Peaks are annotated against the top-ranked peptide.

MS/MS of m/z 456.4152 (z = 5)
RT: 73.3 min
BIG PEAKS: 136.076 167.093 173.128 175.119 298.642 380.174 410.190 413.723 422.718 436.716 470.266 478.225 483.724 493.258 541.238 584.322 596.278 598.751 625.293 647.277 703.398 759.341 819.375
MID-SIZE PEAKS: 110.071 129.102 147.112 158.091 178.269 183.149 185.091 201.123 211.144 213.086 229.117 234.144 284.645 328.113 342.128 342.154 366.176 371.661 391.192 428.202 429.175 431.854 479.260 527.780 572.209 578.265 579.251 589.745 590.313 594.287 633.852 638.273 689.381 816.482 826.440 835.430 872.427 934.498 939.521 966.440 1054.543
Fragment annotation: y1 +R 175.12 | y3 +TD 391.19 | y4 +S 478.23 | y5 +F 625.29 | y6 +H[+57.0215] 819.38 | y6^2+ 410.19 | y7 +F 966.44 | y7^2+ 483.72 | y8^2+ +D 541.24 | y9^2+ +D 598.75 | y10^2+ +P 647.28 | y10^3+ 431.85 | b5 596.28 | b5^2+ 298.64 | b6 +Y 759.34 | b6^2+ 380.17 | b7 +L 872.43 | b7^2+ 436.72 | b8^2+ +L 493.26 | y1-NH3 158.09 | y9-H2O^2+ 589.75 | y10-H2O^2+ 638.27 | b5-H2O 578.27 | b5-NH3 579.25 | b6-NH3^2+ 371.66 | b7-NH3^2+ 428.20 | int. LP-CO 183.15 | int. PD-CO 185.09 | int. LP 211.14 | int. PD 213.09 | int. PDD 328.11 | int. FH[+57.0215] 342.15 | int. DDFH[+57.0215] 572.21 | Imm-H 110.07 | Imm-Y 136.08
Likeliest peptide: KNDTHYLLPDDFH[+57.0215]FSTDR, 90%
Modifications: carbamidomethylation on H13; Monoisotopic mass: 2277.0451 Da; Bond coverage: 12 of 17; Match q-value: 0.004; Protein match: Condensin complex subunit 2 (BRN1, P38170); Species: Saccharomyces cerevisiae; Measured neutral mass: 2277.040 Da; Order not shown by the fragments: K1-H5, T16-D17

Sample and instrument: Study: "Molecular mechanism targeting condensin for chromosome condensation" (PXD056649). Source species: Saccharomyces cerevisiae. The sample: material: recombinant Sgo1 (350-590) with Ycg1 (6-932, delta 499-555)-Brn1 (384-529); treatment: BS3 crosslinking; extract: gel band, trypsin digest. Proteolysis was carried out with trypsin. Spectrometer: Orbitrap Fusion Lumos.